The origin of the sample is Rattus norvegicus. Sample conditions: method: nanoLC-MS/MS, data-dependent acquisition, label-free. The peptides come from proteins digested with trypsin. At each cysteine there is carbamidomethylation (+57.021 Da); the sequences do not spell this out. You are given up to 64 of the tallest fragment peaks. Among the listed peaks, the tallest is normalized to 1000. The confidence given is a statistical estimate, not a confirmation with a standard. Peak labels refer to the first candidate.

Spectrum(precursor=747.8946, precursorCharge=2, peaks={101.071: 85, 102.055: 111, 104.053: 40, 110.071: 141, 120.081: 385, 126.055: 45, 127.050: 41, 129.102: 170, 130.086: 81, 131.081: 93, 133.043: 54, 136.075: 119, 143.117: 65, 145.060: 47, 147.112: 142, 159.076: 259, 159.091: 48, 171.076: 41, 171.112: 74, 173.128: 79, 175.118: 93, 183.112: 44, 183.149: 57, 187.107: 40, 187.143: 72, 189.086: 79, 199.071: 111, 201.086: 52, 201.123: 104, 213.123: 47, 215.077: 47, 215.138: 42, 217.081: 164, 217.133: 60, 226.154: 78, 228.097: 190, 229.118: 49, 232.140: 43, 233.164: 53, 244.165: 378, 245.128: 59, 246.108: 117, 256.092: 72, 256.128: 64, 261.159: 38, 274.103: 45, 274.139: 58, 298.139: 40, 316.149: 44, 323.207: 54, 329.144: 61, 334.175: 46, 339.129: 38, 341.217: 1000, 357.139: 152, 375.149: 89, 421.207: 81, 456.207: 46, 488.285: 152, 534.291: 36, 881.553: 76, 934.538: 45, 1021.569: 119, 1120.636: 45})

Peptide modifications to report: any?
No, nothing to report.

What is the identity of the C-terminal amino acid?
Lysine (K).

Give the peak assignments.
147.11 → y1 +K
244.17 → y2 +P
341.22 → y3 +P
488.29 → y4 +F
934.54 → y8
1021.57 → y9 +S
1120.64 → y10 +V
159.08 → b2 +TG
246.11 → b3 +S
375.15 → b4 +E
129.10 → y1-H2O
130.09 → y1-NH3
226.15 → y2-H2O
323.21 → y3-H2O
228.10 → b3-H2O
357.14 → b4-H2O
456.21 → b5-H2O
131.08 → a2
127.05 → GS-H2O internal
145.06 → GS internal
187.11 → VS internal
189.09 → SE-CO internal
199.07 → SE-H2O internal
201.12 → EV-CO internal
217.08 → SE internal
217.13 → FP-CO internal
229.12 → EV internal
233.16 → FI-CO internal
245.13 → FP internal
256.09 → GSE-H2O internal
256.13 → VSS-H2O internal
261.16 → FI internal
274.10 → GSE internal
274.14 → VSS internal
298.14 → SEV-H2O internal
316.15 → SEV internal
334.18 → SVF internal
421.21 → SSVF internal
102.06 → imm. E
120.08 → imm. F

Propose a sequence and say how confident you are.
{"TGSEVSSVFIFPPK": "very strong"}

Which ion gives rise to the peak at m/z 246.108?
m/z 246.108, ion b3, the first 3 residues (TGS), charge 1+.

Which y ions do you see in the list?
y1, y2, y3, y4, y8, y9 and y10.

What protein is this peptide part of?
Ig gamma-2A chain C region (Igg-2a, P20760), residues 108 to 121 (other genes whose proteins hold it: 6).